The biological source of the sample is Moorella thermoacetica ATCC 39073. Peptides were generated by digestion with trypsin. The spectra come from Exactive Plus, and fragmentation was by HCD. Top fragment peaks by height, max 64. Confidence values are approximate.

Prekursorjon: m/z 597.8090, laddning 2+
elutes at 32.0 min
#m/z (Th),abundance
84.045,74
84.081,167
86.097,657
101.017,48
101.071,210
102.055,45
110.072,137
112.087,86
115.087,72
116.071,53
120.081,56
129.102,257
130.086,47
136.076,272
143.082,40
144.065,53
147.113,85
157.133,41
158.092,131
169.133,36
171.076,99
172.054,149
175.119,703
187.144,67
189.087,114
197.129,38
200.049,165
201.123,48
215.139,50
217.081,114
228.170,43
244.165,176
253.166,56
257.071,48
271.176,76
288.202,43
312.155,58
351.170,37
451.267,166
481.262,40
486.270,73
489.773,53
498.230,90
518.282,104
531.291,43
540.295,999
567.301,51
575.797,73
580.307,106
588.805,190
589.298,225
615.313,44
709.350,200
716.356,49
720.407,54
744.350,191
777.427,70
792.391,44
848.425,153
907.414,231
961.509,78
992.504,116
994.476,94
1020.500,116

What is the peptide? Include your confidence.
DTLREEYIR
Confidence: 0.99

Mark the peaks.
[(175.119, "y1"), (288.202, "y2"), (451.267, "y3"), (580.307, "y4"), (709.350, "y5"), (489.773, "y7 2+"), (540.295, "y8 2+"), (217.081, "b2"), (486.270, "b4"), (615.313, "b5"), (744.350, "b6"), (907.414, "b7"), (1020.500, "b8"), (158.092, "y1-NH3"), (271.176, "y2-NH3"), (848.425, "y6-NH3"), (961.509, "y7-NH3"), (481.262, "y7-NH3 2+"), (531.291, "y8-H2O 2+"), (312.155, "b3-H2O"), (189.087, "a2"), (716.356, "a6"), (992.504, "a8"), (588.805, "precursor-H2O 2+"), (589.298, "precursor-NH3 2+"), (187.144, "int. TL-CO"), (197.129, "int. TL-H2O"), (215.139, "int. TL"), (84.045, "imm E-H2O"), (86.097, "imm L/I"), (102.055, "imm E"), (112.087, "imm R-NH3"), (136.076, "imm Y")]

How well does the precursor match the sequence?
theoretical_mz=597.8093; error=-0.5 ppm.

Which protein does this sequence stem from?
Histone deacetylase superfamily (Moth_0989, Q2RJT5), residues 335 to 343; the same sequence is also encoded elsewhere (other genes: 1).